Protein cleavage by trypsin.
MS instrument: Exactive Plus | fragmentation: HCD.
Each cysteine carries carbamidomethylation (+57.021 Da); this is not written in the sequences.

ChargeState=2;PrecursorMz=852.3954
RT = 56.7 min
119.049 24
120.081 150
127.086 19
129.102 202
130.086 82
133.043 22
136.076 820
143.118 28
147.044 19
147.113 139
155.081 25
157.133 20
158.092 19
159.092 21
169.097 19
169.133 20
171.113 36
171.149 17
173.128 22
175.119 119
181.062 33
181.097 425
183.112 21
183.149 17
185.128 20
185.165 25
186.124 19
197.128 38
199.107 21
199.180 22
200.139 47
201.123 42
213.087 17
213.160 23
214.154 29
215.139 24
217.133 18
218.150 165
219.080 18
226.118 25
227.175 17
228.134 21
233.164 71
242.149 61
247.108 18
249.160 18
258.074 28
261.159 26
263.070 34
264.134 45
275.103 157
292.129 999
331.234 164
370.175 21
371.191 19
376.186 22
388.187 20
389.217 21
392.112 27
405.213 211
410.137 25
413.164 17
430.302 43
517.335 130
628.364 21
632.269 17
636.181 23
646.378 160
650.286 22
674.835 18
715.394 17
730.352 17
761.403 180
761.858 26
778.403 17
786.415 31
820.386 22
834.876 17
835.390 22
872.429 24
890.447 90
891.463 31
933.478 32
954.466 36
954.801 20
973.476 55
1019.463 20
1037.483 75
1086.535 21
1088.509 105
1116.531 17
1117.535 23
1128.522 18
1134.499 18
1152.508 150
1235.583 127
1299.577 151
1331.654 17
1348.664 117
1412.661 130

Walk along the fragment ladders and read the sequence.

At charge 2+, a precursor m/z of 852.3954 gives a neutral mass of 1702.776 Da.

y ions, from the C-terminus, starting at water plus a proton (19.018):
y1 147.113: +128.095 = K
y2 218.150: +71.037 = A
y3 331.234: +113.084 = L/I
y4 430.302: +99.068 = V
y5 517.335: +87.033 = S
y6 646.378: +129.043 = E
y7 761.403: +115.025 = D
y8 890.447: +129.044 = E
y9 1037.483: +147.036 = M(+15.99)
y10 1152.508: +115.025 = D
y11 1299.577: +147.069 = F
y12 1412.661: +113.084 = L/I
Taking the last y ion from MH+ leaves 291.12 = a gap, perhaps Q + Y

b ions read from the N-terminal end; the starting point is a proton (1.007):
b2 292.129: +291.122 = a gap, perhaps Q + Y
b3 405.213: +113.084 = L/I

Sequence with mass gaps: [gap 291.122]LFDM[+15.9949]EDESVLAK. Mass does not tell L from I, so L stands for either.

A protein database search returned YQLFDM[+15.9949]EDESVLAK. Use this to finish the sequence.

The gap of 291.122 is YQ, calculated 291.122.
Whole peptide: calculated 1702.776 Da, measured 1702.776.

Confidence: 0.99
Peak annotations: [(120.081, "immonium F"), (129.102, "y1-H2O"), (130.086, "y1-NH3"), (136.076, "immonium Y"), (147.113, "y1"), (157.133, "LA-CO internal"), (185.128, "LA internal"), (185.165, "VL-CO internal"), (200.139, "y2-H2O"), (201.123, "y2-NH3"), (213.160, "VL internal"), (214.154, "QL-CO internal"), (218.150, "y2"), (233.164, "LF-CO internal"), (242.149, "QL internal"), (261.159, "LF internal"), (263.070, "DM[+15.9949] internal"), (264.134, "a2"), (275.103, "b2-NH3"), (292.129, "b2"), (331.234, "y3"), (376.186, "LFD internal"), (388.187, "b3-NH3"), (389.217, "QLF internal"), (392.112, "DM[+15.9949]E internal"), (405.213, "b3"), (410.137, "FDM[+15.9949] internal"), (430.302, "y4"), (517.335, "y5"), (628.364, "y6-H2O"), (646.378, "y6"), (650.286, "y11++"), (761.403, "y7"), (761.858, "y13-H2O++"), (872.429, "y8-H2O"), (890.447, "y8"), (1019.463, "y9-H2O"), (1037.483, "y9"), (1088.509, "y10-CH4SO"), (1134.499, "y10-H2O"), (1152.508, "y10"), (1235.583, "y11-CH4SO"), (1299.577, "y11"), (1348.664, "y12-CH4SO"), (1412.661, "y12")]